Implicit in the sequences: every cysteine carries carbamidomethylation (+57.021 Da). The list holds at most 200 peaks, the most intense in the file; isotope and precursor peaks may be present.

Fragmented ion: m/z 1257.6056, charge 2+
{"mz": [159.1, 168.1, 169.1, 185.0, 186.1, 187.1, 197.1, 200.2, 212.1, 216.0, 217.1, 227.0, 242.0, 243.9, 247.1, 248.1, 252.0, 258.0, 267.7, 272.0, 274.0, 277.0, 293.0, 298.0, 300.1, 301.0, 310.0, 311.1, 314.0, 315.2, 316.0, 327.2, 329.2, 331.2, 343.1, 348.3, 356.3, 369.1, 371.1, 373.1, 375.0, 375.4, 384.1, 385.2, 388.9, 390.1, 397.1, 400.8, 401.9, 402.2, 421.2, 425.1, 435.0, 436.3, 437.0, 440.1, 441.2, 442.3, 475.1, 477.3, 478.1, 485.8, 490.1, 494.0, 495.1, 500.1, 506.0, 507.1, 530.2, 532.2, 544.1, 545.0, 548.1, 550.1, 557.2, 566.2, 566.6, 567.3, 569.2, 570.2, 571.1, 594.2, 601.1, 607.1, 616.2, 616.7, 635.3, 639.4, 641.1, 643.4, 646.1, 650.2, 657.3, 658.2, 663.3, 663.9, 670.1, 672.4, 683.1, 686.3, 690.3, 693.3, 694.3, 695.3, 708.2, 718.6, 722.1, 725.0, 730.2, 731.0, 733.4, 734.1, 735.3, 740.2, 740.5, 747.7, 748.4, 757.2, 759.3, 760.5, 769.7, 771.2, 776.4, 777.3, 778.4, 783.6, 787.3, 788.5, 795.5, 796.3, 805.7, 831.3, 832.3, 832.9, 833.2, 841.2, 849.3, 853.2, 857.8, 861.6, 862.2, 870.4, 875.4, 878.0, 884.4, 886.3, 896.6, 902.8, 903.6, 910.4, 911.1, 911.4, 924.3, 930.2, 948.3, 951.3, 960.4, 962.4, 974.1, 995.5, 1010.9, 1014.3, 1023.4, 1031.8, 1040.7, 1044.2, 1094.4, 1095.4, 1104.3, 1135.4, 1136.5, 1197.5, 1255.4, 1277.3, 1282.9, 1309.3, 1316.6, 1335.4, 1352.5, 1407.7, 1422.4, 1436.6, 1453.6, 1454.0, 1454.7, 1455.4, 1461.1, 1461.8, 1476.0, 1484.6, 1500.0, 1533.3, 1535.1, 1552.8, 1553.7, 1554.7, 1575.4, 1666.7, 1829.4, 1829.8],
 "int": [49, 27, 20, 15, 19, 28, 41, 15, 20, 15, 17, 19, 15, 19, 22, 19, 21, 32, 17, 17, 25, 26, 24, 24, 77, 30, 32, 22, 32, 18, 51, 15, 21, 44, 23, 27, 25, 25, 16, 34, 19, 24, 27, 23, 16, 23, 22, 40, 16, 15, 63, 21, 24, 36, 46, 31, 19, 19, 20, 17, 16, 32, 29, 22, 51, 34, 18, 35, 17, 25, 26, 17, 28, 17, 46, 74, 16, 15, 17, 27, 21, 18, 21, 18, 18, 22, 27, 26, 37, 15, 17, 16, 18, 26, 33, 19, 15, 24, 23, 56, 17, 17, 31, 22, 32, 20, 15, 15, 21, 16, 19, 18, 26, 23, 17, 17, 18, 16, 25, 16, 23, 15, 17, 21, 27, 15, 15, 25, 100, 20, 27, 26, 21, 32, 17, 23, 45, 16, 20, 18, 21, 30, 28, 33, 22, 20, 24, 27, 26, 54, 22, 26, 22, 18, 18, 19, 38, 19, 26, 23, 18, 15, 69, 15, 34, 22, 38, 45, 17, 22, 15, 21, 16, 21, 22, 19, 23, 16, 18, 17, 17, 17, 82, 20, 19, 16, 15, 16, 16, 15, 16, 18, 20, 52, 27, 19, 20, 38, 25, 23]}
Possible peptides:
1) IWEGEAYLVTEEALDTQAGQYK | 99%
PTMs: none
Molecular formula: C113H168N26O39
Precursor mass error: +0.2 ppm
Share of listed intensity explained: 20%
Cleavages seen: 14 of 21
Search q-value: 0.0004
Neutral mass: 2513.197 Da
Residues the ladder does not order: I1-W2, E3-A6, G19-Q20, Y21-K22
Peak labels:
m/z 159.1: imm(W)
m/z 272.0: a_2+
m/z 300.1: b_2+
m/z 310.0: y_2+
m/z 421.2: y_3-NH3+
m/z 495.1: y_4+
m/z 566.2: y_5+
m/z 686.3: b_6+
m/z 694.3: y_6+
m/z 795.5: y_7+
m/z 796.3: y_7+ isotope
m/z 831.3: b_7-H2O+
m/z 849.3: b_7+
m/z 910.4: y_8+
m/z 962.4: b_8+
m/z 1023.4: y_9+
m/z 1094.4: y_10+
m/z 1352.5: y_12+
m/z 1436.6: y_13-NH3+
m/z 1453.6: y_13+
m/z 1552.8: y_14+
m/z 1553.7: y_14+ isotope

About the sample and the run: Digestion enzyme: trypsin. Method used for fragmentation: HCD. The fragment scans are low resolution (about ±0.5 m/z).